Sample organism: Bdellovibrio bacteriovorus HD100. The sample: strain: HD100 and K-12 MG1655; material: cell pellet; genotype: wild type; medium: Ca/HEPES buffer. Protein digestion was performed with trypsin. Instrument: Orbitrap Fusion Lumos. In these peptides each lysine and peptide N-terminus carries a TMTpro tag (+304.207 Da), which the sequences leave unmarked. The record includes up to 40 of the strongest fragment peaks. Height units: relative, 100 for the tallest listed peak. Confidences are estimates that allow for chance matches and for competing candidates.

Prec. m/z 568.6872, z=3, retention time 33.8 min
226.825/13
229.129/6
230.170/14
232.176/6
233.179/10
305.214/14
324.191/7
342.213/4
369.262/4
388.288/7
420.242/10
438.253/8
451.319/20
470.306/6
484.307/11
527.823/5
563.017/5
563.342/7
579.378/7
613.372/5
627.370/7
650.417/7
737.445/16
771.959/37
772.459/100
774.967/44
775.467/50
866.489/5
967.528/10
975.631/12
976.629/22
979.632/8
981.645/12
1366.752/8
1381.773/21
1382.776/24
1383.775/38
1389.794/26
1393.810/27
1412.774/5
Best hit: KTESAQK [very strong, 99%]
Calculated mass: 1703.0399 Da; Cleavages seen: 6 of 6; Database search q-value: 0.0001; Organism: Bdellovibrio bacteriovorus; Precursor neutral mass: 1703.040 Da
Fragment matches:
mz,ion
305.214,cleaved tag
369.262,b1²⁺
451.319,y1
484.307,b3²⁺
527.823,b4²⁺
563.017,parent-NH3³⁺
563.342,b5²⁺
579.378,y2
627.370,b6²⁺
650.417,y3
737.445,y4
866.489,y5
967.528,y6